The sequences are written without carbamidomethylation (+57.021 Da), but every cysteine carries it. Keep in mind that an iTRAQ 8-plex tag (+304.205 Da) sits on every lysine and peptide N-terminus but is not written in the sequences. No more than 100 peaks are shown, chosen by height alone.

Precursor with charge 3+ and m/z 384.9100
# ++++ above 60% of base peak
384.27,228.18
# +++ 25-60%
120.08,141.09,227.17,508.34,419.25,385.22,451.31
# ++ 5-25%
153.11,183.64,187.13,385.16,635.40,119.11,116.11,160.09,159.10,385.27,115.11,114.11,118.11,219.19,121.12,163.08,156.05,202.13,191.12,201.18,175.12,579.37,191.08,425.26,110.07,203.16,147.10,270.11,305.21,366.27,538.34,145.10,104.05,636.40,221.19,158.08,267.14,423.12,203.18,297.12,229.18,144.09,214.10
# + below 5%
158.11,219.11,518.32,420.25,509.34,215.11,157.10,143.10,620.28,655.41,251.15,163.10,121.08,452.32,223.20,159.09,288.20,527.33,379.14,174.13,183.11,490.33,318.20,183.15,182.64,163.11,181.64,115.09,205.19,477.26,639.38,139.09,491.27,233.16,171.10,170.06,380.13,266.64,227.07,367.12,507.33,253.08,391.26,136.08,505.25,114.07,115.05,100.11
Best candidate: NVPLHLR
Match confidence: highly likely, 85%
Lower-ranked matches: nothing close
Formula: C45[13C]7H89N16[15N]O12
Calculated mass: 1151.7082 Da
Precursor error: -0.0 ppm
Intensity explained: 18%
Backbone bonds with an ion: 6 of 6
From protein: PAT complex subunit CCDC47 (C7M84_005331, A0A3R7M9Z8)
Protein positions: 56-62
Organism: Penaeus vannamei
Measured neutral mass: 1151.708 Da
Specificity: one end was not made by the enzyme
Assignments:
419.25  b1
635.40  y5
119.11  tag reporter
116.11  tag reporter
115.11  tag reporter
114.11  tag reporter
118.11  tag reporter
121.12  tag reporter
175.12  y1
425.26  y3
110.07  H immonium
538.34  y4
636.40  y5 isotope
518.32  b2
420.25  b1 isotope
288.20  y2
490.33  a2
318.20  y5++
391.26  a1

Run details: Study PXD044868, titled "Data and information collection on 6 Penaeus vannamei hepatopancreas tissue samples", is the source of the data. Sample source (organism): Penaeus vannamei. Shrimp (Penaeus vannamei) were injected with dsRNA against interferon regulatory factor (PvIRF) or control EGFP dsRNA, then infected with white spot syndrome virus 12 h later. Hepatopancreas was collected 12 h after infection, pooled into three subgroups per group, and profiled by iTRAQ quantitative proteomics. Conditions of this sample: material: hepatopancreas; treatment: white spot syndrome virus infection; time: 12 h post infection. Proteins were digested with trypsin. Measurements were performed with Q Exactive HF as the instrument.